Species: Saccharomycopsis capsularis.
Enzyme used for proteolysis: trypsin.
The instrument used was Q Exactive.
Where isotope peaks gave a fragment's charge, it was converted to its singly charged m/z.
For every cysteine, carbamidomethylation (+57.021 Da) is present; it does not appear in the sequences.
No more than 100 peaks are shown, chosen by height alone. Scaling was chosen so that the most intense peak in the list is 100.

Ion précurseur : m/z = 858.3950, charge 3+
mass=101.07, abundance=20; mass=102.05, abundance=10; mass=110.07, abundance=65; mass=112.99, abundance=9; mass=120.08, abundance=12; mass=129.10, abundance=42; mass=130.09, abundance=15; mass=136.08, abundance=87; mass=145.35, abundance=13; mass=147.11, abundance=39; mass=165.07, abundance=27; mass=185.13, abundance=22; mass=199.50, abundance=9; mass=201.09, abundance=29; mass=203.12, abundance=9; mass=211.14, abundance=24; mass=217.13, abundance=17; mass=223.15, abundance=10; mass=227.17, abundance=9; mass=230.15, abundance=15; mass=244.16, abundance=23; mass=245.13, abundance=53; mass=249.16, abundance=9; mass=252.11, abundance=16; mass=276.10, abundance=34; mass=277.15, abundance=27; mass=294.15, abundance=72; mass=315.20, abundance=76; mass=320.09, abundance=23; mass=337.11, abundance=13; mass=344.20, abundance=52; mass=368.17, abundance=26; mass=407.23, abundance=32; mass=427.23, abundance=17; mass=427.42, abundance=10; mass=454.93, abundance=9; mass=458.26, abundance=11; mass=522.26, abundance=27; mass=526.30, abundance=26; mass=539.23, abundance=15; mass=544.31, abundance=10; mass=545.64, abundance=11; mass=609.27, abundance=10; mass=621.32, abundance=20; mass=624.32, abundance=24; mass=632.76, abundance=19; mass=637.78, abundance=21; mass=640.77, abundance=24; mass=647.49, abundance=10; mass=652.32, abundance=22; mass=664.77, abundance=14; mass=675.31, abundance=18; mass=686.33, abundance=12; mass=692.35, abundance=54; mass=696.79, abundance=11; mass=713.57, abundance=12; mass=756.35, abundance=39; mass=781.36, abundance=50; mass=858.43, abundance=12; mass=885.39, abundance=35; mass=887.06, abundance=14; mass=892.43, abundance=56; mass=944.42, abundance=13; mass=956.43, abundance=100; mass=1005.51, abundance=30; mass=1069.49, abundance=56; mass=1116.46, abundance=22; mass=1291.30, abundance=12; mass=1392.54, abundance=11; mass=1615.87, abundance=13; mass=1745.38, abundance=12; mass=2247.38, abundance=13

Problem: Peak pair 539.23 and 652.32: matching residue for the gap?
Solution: The distance between the peaks is 113.09, which fits the residue mass of leucine or isoleucine (L/I), 113.08.

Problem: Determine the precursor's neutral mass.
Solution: Mass (neutral) 2572.163 Da, computed as (m/z − 1.00728) × 3.

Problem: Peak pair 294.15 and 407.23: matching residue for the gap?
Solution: Between the peaks lies a gap of 113.08, matching leucine or isoleucine (L/I), for which the residue mass is 113.08.

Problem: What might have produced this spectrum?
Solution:
1) MVHNGIEYGDM(+15.99)QLIAEAYDIM(+15.99)K (prob. 0.99)

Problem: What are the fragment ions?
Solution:
* 147.11 = y1
* 294.15 = y2
* 407.23 = y3
* 522.26 = y4
* 756.35 = y6
* 885.39 = y7
* 956.43 = y8
* 368.17 = b3
* 539.23 = b5
* 652.32 = b6
* 781.36 = b7
* 944.42 = b8
* 1116.46 = b10
* 129.10 = y1-H2O
* 130.09 = y1-NH3
* 230.15 = y2-CH4SO
* 458.26 = y4-CH4SO
* 621.32 = y5-CH4SO
* 692.35 = y6-CH4SO
* 203.12 = a2
* 624.32 = a6
* 320.09 = internal GDM(+15.99)
* 101.07 = immonium Q
* 102.05 = immonium E
* 110.07 = immonium H
* 136.08 = immonium Y

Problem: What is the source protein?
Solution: 6-phosphogluconate dehydrogenase, decarboxylating (DASC09_037920, A0AAV5QPG0, Saccharomycopsis crataegensis), residues 186 to 207.

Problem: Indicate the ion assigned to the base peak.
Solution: m/z 956.43: y8, the last 8 residues (AEAYDIMK), charge 1+.

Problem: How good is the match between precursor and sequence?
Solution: That is an error of -0.6 ppm, since the calculated m/z is 858.3955.

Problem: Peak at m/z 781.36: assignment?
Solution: m/z 781.36 = b7; the first 7 residues (MVHNGIE), charge 1+.